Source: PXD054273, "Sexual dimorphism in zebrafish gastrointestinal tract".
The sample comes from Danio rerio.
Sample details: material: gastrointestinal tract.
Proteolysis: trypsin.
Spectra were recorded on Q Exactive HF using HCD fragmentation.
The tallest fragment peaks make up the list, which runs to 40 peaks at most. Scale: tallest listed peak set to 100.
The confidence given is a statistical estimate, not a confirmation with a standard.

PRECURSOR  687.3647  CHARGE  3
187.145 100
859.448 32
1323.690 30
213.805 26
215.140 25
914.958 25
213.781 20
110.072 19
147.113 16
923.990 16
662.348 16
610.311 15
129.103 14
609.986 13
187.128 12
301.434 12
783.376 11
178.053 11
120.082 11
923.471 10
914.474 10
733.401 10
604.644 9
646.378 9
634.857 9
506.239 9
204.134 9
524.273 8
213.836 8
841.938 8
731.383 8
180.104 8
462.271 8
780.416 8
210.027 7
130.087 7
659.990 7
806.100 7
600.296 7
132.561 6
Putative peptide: TLQGTVHPELNHSGELTVK
Match probability: 90%
Other candidates: n/a
Chemical formula: C89H146N26O30
Monoisotopic mass: 2059.0698 Da
Precursor mass error: +1.2 ppm
Species: Danio rerio
Cleavage: one end was not made by the enzyme
Identified fragments:
187.145 100 "a2"
859.448 32 "y16++"
1323.690 30 "y12"
213.805 26 "?"
215.140 25 "b2"
914.958 25 "y17-NH3++"
213.781 20 "?"
110.072 19 "H immonium"
147.113 16 "y1"
923.990 16 "?"
662.348 16 "y12++"
610.311 15 "?"
129.103 14 "y1-H2O"
609.986 13 "?"
187.128 12 "?"
301.434 12 "?"
783.376 11 "?"
178.053 11 "?"
120.082 11 "?"
923.471 10 "y17++"
914.474 10 "y17-H2O++"
733.401 10 "y7"
604.644 9 "?"
646.378 9 "y6"
634.857 9 "?"
506.239 9 "?"
204.134 9 "?"
524.273 8 "?"
213.836 8 "?"
841.938 8 "?"
731.383 8 "?"
180.104 8 "?"
462.271 8 "?"
780.416 8 "y14++"
210.027 7 "?"
130.087 7 "y1-NH3"
659.990 7 "?"
806.100 7 "?"
600.296 7 "?"
132.561 6 "?"